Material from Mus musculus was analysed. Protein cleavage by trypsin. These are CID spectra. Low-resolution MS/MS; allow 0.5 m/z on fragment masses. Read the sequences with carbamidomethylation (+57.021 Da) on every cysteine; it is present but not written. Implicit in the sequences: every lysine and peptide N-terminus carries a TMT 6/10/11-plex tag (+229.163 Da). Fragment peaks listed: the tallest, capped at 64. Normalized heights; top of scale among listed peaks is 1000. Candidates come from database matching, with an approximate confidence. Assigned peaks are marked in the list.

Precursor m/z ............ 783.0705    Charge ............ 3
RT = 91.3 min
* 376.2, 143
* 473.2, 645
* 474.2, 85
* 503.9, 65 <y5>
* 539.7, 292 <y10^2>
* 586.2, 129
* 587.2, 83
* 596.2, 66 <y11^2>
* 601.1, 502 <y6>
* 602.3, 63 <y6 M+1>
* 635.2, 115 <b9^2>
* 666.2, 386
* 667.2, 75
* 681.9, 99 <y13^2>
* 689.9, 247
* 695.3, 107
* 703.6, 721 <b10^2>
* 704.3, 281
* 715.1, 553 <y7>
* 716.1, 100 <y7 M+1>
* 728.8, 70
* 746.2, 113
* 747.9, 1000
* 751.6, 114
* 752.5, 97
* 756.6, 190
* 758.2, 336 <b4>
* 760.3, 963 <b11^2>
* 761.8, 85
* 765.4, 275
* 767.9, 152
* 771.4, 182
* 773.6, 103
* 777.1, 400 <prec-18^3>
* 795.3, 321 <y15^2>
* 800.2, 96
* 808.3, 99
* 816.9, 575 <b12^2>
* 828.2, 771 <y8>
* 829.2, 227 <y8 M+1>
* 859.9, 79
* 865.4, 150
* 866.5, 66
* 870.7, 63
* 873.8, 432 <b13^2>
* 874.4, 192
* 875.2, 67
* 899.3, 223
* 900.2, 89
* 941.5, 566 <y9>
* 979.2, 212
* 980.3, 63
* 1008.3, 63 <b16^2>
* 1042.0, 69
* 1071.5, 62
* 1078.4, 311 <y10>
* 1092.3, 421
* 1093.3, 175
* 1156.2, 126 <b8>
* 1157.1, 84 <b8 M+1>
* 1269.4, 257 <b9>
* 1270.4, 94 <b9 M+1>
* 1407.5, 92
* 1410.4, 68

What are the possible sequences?
YSYDLNGNLHLLNPGNSAR
Match confidence: confident, 99%

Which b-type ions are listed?
b4, b8, b9, b10, b11, b12, b13 and b16.

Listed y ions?
y5, y6, y7, y8, y9, y10, y11, y13 and y15.

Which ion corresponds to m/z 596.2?
That's y11^2 at m/z 596.2, in other words the last 11 residues (LHLLNPGNSAR), charge 2+.

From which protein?
Teneurin-2 (Tenm2, Q9WTS5), residues 2214 to 2232.